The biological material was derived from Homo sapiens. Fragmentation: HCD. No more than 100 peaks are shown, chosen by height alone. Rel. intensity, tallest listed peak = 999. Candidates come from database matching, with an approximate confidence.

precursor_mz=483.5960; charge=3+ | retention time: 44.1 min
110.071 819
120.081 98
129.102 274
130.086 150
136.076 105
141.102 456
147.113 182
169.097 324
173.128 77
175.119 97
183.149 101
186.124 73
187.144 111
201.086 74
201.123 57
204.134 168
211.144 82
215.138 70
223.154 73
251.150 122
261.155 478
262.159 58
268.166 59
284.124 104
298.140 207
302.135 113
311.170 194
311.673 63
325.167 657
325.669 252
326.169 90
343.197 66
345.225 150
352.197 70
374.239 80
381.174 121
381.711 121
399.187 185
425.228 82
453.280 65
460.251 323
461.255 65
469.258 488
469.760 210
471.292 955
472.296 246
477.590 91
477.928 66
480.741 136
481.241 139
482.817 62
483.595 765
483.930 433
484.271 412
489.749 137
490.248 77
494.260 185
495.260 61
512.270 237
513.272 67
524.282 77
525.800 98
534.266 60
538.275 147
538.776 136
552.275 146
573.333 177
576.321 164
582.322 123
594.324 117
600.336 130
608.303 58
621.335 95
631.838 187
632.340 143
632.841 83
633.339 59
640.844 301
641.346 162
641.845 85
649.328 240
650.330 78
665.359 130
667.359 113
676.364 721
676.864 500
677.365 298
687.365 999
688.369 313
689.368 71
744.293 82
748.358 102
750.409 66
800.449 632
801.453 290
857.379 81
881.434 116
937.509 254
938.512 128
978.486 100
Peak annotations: y1 +K 147.113; y2 +G 204.134; y3 +G 261.155; y4 +L 374.239; y5 +P 471.292; y6 +E 600.336; y7 +S 687.365; y8 +L 800.449; y9 +H 937.509; y9++ 469.258; y10++ +L 525.800; y11++ +T 576.321; y12++ +E 640.844; y13++ +A 676.364; b2 +PA 169.097; b3 +E 298.140; b4 +T 399.187; b5 +L 512.270; b6 +H 649.328; b6++ 325.167; b7++ +L 381.711; b8++ +S 425.228; b9 +E 978.486; b9++ 489.749; b10++ +P 538.275; y1-H2O 129.102; y1-NH3 130.086; y2-H2O 186.124; y6-H2O 582.322; y9-H2O++ 460.251; y12-H2O++ 631.838; y13-H2O++ 667.359; b4-H2O 381.174; b5-H2O 494.260; b9-H2O++ 480.741; a2 141.102; a6 621.335; prec-H2O+++ 477.590; prec+++ 483.595; LS-CO internal 173.128; PL-CO internal 183.149; TL-CO internal 187.144; AE internal 201.086; LS internal 201.123; PL internal 211.144; TL internal 215.138; LH-CO internal 223.154; LH internal 251.150; PLG internal 268.166; AET-H2O internal 284.124; AET internal 302.135; TLH internal 352.197; ETLH internal 481.241; immonium H 110.071; y3 isotope 262.159; b6++ isotope 325.669; b6++ 2nd isotope 326.169; y9++ isotope 469.760; y5 isotope 472.296; prec-H2O+++ isotope 477.928; prec+++ isotope 483.930; b9++ isotope 490.248; b5-H2O isotope 495.260; b5 isotope 513.272; b10++ isotope 538.776; y12-H2O++ isotope 632.340; y12-H2O++ 2nd isotope 632.841; y12-H2O++ 3rd isotope 633.339; y12++ isotope 641.346; y12++ 2nd isotope 641.845; b6 isotope 650.330; y13++ isotope 676.864; y13++ 2nd isotope 677.365; y7 isotope 688.369; y7 2nd isotope 689.368; y8 isotope 801.453; y9 isotope 938.512
Candidate sequences:
1. PAETLHLSEPLGGK [99%]
Chemical formula: C64H105N17O21; Monoisotopic mass: 1447.7671 Da; Cleavages seen: 13 of 13; Order taken from the database: none